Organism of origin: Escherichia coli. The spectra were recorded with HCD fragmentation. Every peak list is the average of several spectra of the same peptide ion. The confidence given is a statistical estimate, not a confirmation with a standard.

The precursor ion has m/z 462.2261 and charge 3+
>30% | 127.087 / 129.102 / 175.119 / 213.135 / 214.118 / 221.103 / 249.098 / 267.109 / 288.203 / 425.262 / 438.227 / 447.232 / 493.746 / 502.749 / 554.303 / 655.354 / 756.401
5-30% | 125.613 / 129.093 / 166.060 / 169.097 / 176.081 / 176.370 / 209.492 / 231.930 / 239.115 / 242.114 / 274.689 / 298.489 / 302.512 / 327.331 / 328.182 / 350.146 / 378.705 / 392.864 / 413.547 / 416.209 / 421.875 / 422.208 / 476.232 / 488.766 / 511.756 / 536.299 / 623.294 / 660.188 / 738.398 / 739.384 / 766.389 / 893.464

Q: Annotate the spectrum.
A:
ion	m/z
y6	756.401
y3	425.262
y7-H2O++	438.227
int(EH)	267.109
y5	655.354
int(EH-H2O)	249.098
y1	175.119
y8-H2O++	502.749
y4	554.303
y2	288.203
y7++	447.232
int(HT-H2O)	221.103
y3++	213.135
y6-H2O	738.398
y8++	511.756
int(HT)	239.115
y7	893.464
y6++	378.705
y4-H2O	536.299
y6-NH3	739.384
y5++	328.182

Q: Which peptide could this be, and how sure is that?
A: M(ox)SKEHTTEHLR 0.99

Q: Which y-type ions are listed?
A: y1, y2, y3, y4, y5, y6, y7 and y8.

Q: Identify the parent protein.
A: Uncharacterized protein YqjD (yqjD, P64581), residues 1 to 11.

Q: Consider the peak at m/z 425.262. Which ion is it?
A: Identity of m/z 425.262: y3 - the last 3 residues (HLR), charge 1+.